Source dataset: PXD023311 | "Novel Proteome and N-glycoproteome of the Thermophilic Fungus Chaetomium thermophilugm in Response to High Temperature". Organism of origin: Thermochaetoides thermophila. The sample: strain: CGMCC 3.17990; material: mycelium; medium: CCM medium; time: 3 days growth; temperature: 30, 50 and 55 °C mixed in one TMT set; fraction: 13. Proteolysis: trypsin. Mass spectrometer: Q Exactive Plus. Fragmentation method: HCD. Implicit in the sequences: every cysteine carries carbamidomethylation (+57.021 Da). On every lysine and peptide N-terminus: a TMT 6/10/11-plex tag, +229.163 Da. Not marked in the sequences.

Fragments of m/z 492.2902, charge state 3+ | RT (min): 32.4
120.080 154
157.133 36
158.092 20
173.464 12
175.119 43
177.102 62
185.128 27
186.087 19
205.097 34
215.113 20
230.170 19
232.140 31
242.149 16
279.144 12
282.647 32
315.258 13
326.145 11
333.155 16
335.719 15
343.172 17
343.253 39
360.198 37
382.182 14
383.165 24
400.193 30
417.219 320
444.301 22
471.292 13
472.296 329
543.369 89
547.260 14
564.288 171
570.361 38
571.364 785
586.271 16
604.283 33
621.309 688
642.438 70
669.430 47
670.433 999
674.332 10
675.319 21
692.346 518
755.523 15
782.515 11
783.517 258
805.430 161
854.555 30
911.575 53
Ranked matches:
  LEVVLAGFGQGR (firm)
Mods: only the fixed ones
Theoretical neutral mass: 1473.8507 Da
Intensity explained: 96%
Backbone bonds with an ion: 11 of 11
From protein: Small ribosomal subunit protein uS11m (CTHT_0056440, G0SC97)
Species: Chaetomium thermophilum
Neutral mass: 1473.849 Da
Peak annotations: y1 (175.119) | y2 (232.140) | y3 (360.198) | y4 (417.219) | y5 (564.288) | y5^2 (282.647) | y6 (621.309) | y7 (692.346) | y8 (805.430) | b1 (343.253) | b2 (472.296) | b3 (571.364) | b4 (670.433) | b5 (783.517) | b6 (854.555) | b7 (911.575) | y1-NH3 (158.092) | y2-NH3 (215.113) | y3-NH3 (343.172) | y4-NH3 (400.193) | y5-NH3 (547.260) | y6-NH3 (604.283) | y7-NH3 (675.319) | a1 (315.258) | a2 (444.301) | a3 (543.369) | a4 (642.438) | a5 (755.523) | internal LA-CO (157.133) | internal GF-CO (177.102) | internal LA (185.128) | internal GQ (186.087) | internal GF (205.097) | internal LAG (242.149) | internal FGQ (333.155) | imm(F) (120.080) | whole tag (230.170)